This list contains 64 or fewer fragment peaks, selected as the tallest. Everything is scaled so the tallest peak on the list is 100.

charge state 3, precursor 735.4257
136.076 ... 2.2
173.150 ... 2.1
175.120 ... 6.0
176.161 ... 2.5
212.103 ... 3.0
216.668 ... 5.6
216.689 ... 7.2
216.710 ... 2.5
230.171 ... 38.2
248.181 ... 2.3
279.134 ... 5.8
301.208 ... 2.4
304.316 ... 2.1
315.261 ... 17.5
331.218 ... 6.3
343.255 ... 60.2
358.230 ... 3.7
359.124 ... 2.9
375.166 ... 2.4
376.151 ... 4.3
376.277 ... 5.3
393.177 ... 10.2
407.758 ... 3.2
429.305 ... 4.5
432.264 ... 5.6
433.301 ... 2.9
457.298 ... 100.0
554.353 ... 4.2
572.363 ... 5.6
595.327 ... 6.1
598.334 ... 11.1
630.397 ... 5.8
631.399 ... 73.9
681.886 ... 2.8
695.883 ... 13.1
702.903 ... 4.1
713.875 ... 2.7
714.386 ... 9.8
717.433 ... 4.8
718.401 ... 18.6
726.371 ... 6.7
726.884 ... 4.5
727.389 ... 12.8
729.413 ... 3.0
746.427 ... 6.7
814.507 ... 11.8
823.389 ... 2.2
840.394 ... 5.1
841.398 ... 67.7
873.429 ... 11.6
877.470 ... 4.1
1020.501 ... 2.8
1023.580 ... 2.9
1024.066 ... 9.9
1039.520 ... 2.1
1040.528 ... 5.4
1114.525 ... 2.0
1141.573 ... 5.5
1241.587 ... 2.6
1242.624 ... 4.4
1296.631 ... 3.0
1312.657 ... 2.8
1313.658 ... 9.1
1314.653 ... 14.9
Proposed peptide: (+229.16)-QSQETETK(+229.16)PPIMK(+229.16)
Confidence in the match: highly likely, 90%
Other candidates: none
Molecular formula: C88[13C]12H169N20[15N]3O29S; Mass error: +2.8 ppm; Cleavages seen: 3 of 12; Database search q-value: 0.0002; Measured neutral mass: 2203.255 Da; Residues whose order the peaks leave open: S2-K8, P9-M12
Labelled peaks:
136.076 ... 2.2 <?>
173.150 ... 2.1 <?>
175.120 ... 6.0 <?>
176.161 ... 2.5 <?>
212.103 ... 3.0 <?>
216.668 ... 5.6 <?>
216.689 ... 7.2 <?>
216.710 ... 2.5 <?>
230.171 ... 38.2 <intact tag>
248.181 ... 2.3 <?>
279.134 ... 5.8 <?>
301.208 ... 2.4 <?>
304.316 ... 2.1 <?>
315.261 ... 17.5 <?>
331.218 ... 6.3 <?>
343.255 ... 60.2 <?>
358.230 ... 3.7 <b1>
359.124 ... 2.9 <?>
375.166 ... 2.4 <?>
376.151 ... 4.3 <?>
376.277 ... 5.3 <y1>
393.177 ... 10.2 <?>
407.758 ... 3.2 <y5++>
429.305 ... 4.5 <?>
432.264 ... 5.6 <?>
433.301 ... 2.9 <?>
457.298 ... 100.0 <?>
554.353 ... 4.2 <?>
572.363 ... 5.6 <?>
595.327 ... 6.1 <?>
598.334 ... 11.1 <?>
630.397 ... 5.8 <?>
631.399 ... 73.9 <?>
681.886 ... 2.8 <?>
695.883 ... 13.1 <b8++>
702.903 ... 4.1 <?>
713.875 ... 2.7 <?>
714.386 ... 9.8 <?>
717.433 ... 4.8 <?>
718.401 ... 18.6 <?>
726.371 ... 6.7 <?>
726.884 ... 4.5 <?>
727.389 ... 12.8 <?>
729.413 ... 3.0 <?>
746.427 ... 6.7 <?>
814.507 ... 11.8 <y5>
823.389 ... 2.2 <?>
840.394 ... 5.1 <?>
841.398 ... 67.7 <?>
873.429 ... 11.6 <?>
877.470 ... 4.1 <?>
1020.501 ... 2.8 <?>
1023.580 ... 2.9 <?>
1024.066 ... 9.9 <?>
1039.520 ... 2.1 <?>
1040.528 ... 5.4 <?>
1114.525 ... 2.0 <?>
1141.573 ... 5.5 <?>
1241.587 ... 2.6 <?>
1242.624 ... 4.4 <?>
1296.631 ... 3.0 <?>
1312.657 ... 2.8 <?>
1313.658 ... 9.1 <?>
1314.653 ... 14.9 <?>

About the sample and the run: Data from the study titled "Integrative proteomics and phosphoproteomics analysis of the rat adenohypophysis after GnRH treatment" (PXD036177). The analysed material came from Rattus norvegicus. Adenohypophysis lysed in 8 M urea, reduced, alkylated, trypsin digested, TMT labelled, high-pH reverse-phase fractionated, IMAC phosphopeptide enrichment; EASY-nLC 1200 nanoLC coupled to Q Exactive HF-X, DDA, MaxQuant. Sample conditions: material: adenohypophysis; multiplexed conditions: negative control and GnRH (gonadorelin) treated. The digest was prepared with trypsin. The experiment used HCD for fragmentation.